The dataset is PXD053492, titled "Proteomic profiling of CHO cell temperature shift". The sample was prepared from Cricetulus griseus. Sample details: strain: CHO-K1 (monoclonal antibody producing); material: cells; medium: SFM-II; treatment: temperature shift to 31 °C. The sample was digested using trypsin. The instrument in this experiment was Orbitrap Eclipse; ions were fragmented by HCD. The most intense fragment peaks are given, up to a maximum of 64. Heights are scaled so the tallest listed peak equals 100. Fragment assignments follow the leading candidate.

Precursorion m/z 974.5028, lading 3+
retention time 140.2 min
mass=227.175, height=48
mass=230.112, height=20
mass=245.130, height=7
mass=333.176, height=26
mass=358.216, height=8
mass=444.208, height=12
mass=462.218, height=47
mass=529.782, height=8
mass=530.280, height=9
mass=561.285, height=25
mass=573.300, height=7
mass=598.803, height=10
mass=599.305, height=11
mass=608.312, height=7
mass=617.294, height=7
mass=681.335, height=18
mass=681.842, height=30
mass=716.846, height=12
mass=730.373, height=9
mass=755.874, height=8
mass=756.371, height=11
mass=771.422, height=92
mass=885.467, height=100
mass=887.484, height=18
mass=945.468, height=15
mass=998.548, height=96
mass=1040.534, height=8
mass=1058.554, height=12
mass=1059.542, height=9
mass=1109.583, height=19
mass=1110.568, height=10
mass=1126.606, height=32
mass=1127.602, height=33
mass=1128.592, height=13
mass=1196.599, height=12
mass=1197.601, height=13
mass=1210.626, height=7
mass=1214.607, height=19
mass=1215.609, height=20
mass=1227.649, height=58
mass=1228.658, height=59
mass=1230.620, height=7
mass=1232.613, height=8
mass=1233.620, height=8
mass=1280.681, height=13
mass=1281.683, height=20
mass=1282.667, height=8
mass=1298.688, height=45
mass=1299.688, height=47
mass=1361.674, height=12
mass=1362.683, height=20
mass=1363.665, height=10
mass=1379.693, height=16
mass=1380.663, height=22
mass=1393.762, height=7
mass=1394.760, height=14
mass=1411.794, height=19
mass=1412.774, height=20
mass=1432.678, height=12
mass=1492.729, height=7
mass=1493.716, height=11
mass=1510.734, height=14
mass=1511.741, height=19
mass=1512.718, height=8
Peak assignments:
ion	m/z
y8	885.467
y9	998.548
y7	771.422
y11 13C	1228.658
y11	1227.649
b2	227.175
y12 13C	1299.688
y4	462.218
y12	1298.688
y10 13C	1127.602
y10	1126.606
y3	333.176
y5	561.285
y12-NH3	1281.683
TQ internal	230.112
b12-H2O 13C	1215.609
b13-H2O 13C	1362.683
b14 13C	1511.741
y13	1411.794
b12-H2O	1214.607
y10-NH3	1109.583
b13	1379.693
b9	945.468
y13-NH3	1394.760
b14	1510.734
y12-H2O	1280.681
b13-H2O	1361.674
y4-H2O	444.208
b10	1058.554
b14-NH3	1493.716
b7	730.373
b12 13C	1233.620
b10-H2O	1040.534
b3	358.216
b12	1232.613
b6	617.294
y13-H2O	1393.762
b14-H2O	1492.729
LM internal	245.130
y23-NH3²⁺	1230.620
y11-NH3	1210.626
Interpretation: LLMSDGLNTLSSFMLATQLNPLVEGEK
Probability: 0.99
Competing matches: -
Modifications: none; Calculated mass: 2920.4926 Da; Precursor error: -2.1 ppm; Matched intensity: 79%; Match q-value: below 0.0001; Protein match: Replication protein A subunit (Rpa1, A0A8C2LNG9); Protein positions: 44-70; Protein's organism: Cricetulus griseus; Measured neutral mass: 2920.487 Da; Order not fixed by the main ion series: S4-G6, N8-T9, P21-L22, G25-K27